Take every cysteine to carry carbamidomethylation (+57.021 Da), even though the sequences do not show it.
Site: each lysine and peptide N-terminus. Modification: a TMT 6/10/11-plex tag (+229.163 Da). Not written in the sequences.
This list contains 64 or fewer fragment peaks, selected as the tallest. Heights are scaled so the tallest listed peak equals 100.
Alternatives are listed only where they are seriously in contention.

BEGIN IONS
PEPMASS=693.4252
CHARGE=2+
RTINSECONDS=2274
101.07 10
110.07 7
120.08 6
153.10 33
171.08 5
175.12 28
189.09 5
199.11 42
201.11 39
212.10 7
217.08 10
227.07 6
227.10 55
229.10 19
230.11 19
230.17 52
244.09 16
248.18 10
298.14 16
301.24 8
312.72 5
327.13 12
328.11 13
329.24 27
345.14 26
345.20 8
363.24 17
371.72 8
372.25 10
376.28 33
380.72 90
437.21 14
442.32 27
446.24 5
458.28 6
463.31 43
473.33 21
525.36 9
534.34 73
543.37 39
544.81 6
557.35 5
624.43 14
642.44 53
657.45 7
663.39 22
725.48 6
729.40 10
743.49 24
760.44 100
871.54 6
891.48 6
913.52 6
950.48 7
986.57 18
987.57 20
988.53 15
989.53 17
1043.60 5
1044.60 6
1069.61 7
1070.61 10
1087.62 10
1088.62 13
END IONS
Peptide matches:
#1 DIVGDLAPK [90%]
Intensity explained: 12% | Bonds covered: 6 of 8 | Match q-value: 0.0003 | Organism: Oceanidesulfovibrio marinus | Order not shown by the fragments: G4-D5, L6-A7
Peak identities: 376.28 y1, 473.33 y2, 657.45 y4, 345.20 b1, 458.28 b2, 557.35 b3, 729.40 b5, 913.52 b7, 230.17 cleaved tag

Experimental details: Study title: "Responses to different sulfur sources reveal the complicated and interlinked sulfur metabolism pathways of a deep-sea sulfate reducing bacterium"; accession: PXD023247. This one is from Oceanidesulfovibrio marinus. Experimental condition: run type: fraction series; strain: CS1; material: cells. The protease here was trypsin. Instrument: Q Exactive Plus; fragmentation: HCD.